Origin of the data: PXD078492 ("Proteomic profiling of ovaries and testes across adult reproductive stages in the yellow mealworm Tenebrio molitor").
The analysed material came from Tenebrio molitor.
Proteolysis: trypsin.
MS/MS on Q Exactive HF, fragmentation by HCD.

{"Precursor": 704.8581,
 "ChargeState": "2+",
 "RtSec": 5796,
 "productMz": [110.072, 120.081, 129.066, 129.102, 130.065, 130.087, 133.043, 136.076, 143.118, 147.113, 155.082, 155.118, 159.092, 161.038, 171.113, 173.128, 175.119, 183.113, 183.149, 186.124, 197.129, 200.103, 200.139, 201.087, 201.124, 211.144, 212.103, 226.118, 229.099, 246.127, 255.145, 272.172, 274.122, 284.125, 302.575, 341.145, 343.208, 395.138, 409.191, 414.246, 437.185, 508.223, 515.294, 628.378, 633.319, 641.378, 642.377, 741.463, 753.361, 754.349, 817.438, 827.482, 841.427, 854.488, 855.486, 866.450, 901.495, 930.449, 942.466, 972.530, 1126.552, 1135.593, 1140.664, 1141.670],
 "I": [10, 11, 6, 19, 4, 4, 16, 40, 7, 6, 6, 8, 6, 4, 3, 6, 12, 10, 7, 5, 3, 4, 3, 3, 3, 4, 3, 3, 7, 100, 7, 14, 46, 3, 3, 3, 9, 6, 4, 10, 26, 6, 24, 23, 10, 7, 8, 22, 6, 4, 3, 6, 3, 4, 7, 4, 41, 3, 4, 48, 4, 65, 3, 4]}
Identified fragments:
175.12  y1 +R
272.17  y2 +P
343.21  y3 +A
414.25  y4 +A
515.29  y5 +T
628.38  y6 +L
741.46  y7 +L
901.50  y8 +C(cam)
972.53  y9 +A
1135.59  y10 +Y
274.12  b2 +C(cam)L
437.19  b3 +Y
508.22  b4 +A
255.15  y2-NH3
133.04  a1
246.13  a2
409.19  a3
395.14  internal YAC(cam)
136.08  Y immonium
What it could be: {"C(cam)LYAC(cam)LLTAAPR": 0.99}
Calculated mass: 1407.7003 Da
Matched intensity: 68%
Bond coverage: 10 of 11
Protein's organism: Tenebrio molitor
Observed mass: 1407.702 Da
Order taken from the database: C1-L2
Probably co-isolated: GAAEGLDGLGKPIIALPSSTNK/3 at m/z 703.72, with b2 129.07, y1 147.11, b3 200.10, y6 633.32, y8 817.44, y11 1140.66